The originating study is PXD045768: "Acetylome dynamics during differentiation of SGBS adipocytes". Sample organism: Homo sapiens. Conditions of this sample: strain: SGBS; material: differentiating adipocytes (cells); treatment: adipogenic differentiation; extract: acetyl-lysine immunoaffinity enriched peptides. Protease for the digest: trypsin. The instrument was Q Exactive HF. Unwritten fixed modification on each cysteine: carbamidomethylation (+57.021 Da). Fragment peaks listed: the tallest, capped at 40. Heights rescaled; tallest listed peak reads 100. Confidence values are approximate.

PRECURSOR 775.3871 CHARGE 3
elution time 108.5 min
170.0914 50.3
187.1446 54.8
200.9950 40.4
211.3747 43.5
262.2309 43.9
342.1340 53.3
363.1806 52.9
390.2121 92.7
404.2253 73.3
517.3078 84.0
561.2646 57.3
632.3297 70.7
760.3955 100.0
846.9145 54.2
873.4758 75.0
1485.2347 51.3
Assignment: not identified
Observed mass: 2323.139 Da